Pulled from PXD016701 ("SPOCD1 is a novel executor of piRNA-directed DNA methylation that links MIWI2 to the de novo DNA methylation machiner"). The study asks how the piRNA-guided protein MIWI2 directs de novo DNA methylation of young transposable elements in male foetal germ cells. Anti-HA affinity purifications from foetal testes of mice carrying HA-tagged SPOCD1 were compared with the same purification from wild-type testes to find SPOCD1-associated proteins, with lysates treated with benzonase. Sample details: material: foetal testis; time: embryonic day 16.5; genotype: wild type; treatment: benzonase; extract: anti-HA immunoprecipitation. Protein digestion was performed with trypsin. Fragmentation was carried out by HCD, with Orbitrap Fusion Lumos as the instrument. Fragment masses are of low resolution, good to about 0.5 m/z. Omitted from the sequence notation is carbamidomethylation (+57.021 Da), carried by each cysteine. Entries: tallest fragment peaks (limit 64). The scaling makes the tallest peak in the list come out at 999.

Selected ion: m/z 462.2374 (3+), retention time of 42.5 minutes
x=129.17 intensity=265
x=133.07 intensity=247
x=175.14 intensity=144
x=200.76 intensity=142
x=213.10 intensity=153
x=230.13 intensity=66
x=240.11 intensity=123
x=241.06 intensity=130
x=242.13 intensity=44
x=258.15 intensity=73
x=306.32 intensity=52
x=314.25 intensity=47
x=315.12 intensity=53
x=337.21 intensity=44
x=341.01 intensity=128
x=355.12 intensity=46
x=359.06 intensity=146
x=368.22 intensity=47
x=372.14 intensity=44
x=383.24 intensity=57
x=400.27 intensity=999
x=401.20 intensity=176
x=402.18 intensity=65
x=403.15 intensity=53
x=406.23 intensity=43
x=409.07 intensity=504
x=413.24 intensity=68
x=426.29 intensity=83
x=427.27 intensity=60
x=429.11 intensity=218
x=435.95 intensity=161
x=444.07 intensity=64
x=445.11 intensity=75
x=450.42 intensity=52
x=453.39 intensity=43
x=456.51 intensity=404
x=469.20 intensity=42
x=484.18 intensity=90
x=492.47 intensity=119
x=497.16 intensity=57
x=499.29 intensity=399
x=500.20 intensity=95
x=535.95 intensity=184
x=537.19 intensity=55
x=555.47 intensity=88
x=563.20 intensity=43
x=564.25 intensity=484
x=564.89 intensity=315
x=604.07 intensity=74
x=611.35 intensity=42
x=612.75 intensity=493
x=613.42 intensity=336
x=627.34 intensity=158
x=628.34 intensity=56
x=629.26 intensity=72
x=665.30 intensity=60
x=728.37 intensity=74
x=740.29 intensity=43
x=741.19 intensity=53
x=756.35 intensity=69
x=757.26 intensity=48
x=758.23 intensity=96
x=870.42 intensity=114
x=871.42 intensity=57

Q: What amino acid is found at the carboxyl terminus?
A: Arginine, written R.

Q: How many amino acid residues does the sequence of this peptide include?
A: It has 12 residues.

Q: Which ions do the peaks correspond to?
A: 133.07 a1 | 175.14 y1 | 200.76 y3++ | 230.13 a2 | 240.11 b2-H2O | 258.15 b2 | 314.25 y5++ | 315.12 b3 | 400.27 y3 | 401.20 y3 M+1 | 409.07 y11+++ | 435.95 y7++ | 456.51 precursor-H2O+++ | 484.18 b9-H2O++ | 492.47 y8++ | 497.16 b5-H2O | 499.29 y4 | 500.20 y4 M+1 | 535.95 y9++ | 555.47 y10-H2O++ | 564.25 y10++ | 612.75 y11++ | 627.34 y5 | 628.34 y5 M+1 | 629.26 b6 | 740.29 b7-H2O | 756.35 y6 | 758.23 b7 | 870.42 y7 | 871.42 y7 M+1

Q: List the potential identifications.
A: CPGSINEKVPQR (0.99)

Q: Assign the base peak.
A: m/z 400.27 represents y3, namely the last 3 residues (PQR), charge 1+.